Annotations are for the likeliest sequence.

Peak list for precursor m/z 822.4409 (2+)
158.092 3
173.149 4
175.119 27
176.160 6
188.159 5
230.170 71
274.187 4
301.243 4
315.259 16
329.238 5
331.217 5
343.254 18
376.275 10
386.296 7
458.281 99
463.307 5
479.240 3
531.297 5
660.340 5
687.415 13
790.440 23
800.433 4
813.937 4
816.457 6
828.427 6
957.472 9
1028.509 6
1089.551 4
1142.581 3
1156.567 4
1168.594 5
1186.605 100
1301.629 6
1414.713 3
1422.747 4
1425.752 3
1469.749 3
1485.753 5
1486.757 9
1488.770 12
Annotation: 158.09 y1-NH3 | 175.12 y1 | 230.17 tag ion | 274.19 y2 | 315.26 a1 | 343.25 b1 | 458.28 b2 | 687.42 y6 | 800.43 a6 | 813.94 prec-NH3++ | 816.46 y7 | 828.43 b6 | 957.47 b7 | 1028.51 b8 | 1089.55 y10 | 1156.57 b9 | 1168.59 y11-H2O | 1186.61 y11 | 1301.63 y12
Candidates, best first:
#1 [TMT6plex]-LDPGSEEAQTLVR 0.99
Mods: a TMT 6/10/11-plex tag on the N-terminus; Formula: C67[13C]4H119N18[15N]O25; Calculated monoisotopic mass: 1642.8729 Da; Error: -3.4 ppm; Explained intensity: 75%; Cleavages seen: 9 of 12; Measured neutral mass: 1642.867 Da

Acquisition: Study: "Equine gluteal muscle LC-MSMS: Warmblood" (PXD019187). Sampled organism(s): Equus caballus. Experimental condition: strain: Warmblood; material: gluteus medius muscle; mixed groups: myofibrillar myopathy and control horses in one TMT10 set; extract: RIPA buffer protein extract, tryptic peptides. The proteins were cleaved with trypsin. Analysis was carried out on Q Exactive HF.